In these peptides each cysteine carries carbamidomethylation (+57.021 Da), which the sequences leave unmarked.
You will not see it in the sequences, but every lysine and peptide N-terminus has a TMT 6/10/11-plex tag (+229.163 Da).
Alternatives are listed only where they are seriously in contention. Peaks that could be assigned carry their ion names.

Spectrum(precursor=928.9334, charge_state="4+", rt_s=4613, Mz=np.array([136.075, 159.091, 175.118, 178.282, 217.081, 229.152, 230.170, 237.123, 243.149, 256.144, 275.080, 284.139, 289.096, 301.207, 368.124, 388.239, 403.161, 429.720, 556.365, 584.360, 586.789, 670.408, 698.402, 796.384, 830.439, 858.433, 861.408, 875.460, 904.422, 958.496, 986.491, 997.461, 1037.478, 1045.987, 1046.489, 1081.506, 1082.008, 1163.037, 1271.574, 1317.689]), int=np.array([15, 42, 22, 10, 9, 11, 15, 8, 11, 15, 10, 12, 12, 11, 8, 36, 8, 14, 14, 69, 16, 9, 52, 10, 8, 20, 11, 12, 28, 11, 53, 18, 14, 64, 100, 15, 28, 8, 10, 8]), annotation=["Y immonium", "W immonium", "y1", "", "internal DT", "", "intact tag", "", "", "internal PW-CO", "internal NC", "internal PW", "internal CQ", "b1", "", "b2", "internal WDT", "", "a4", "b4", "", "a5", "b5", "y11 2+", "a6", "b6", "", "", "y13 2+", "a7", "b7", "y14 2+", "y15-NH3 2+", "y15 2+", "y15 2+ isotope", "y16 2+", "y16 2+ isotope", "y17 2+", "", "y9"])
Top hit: ASPVNCQWDTYAPWSECNGCTKTQTHR [99%]
Formula: C152[13C]8H240N44[15N]2O50S3
Error: +0.6 ppm
Intensity explained: 87%
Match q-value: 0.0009
Precursor neutral mass: 3711.704 Da
Specificity: one end was not made by the enzyme

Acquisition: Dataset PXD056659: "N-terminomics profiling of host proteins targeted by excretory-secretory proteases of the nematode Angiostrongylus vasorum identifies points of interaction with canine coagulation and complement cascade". Species listed for the study: Canis lupus familiaris and Angiostrongylus vasorum. Experimental condition: material: plasma (citrate); health: healthy; tmt channels: Angiostrongylus vasorum ESP-treated and PBS control, 5 dogs each; extract: post-polymer N-terminal peptides (TAILS). The proteins had been digested by trypsin. Fragmentation by HCD; spectra measured on Orbitrap Fusion Lumos.